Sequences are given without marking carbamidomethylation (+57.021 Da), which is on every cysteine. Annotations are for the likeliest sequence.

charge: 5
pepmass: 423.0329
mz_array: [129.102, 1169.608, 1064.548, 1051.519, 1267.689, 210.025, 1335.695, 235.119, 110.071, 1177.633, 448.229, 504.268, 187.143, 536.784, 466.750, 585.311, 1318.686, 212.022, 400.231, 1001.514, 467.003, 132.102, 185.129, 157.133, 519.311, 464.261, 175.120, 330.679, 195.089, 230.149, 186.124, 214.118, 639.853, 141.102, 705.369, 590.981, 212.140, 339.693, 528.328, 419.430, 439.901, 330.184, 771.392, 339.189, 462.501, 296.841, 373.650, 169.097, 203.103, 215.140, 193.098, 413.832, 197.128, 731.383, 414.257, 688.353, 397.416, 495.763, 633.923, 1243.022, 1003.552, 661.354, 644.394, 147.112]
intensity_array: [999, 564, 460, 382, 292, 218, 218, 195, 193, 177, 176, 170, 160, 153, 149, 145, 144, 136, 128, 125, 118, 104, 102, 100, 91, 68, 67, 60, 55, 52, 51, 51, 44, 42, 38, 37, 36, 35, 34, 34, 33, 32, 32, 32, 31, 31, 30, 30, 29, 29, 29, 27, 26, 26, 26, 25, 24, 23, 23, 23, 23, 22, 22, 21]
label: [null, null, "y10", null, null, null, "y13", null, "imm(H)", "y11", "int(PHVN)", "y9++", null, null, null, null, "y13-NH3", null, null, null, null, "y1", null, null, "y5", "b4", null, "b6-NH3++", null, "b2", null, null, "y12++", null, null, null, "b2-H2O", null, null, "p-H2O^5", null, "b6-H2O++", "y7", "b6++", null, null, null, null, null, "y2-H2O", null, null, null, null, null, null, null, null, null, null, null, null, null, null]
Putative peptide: TKPHVNVGTIGHVDHGKTTL (firm, 98%)
Mods: none
Molecular formula: C92H151N29O28
Mass error: -0.1 ppm
Matched intensity: 31%
Protein match: Elongation factor Tu (tufA, P0A6N3)
Location: 9-28
Organism: Escherichia coli
Neutral mass: 2110.128 Da
Termini: one end was not made by the enzyme

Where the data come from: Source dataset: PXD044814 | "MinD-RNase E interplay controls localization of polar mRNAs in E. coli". organism=Escherichia coli. Experimental condition: strain: chi1488 (minicell-producing); material: minicells (cell poles); extract: anti-GFP pull-down of MS2-GFP-bound RNA, on-bead tryptic digest. Enzymatic digestion was performed using trypsin. Mass spectrometer used: Q Exactive Plus. The software merged each recognised isotope cluster into one peak at charge 1.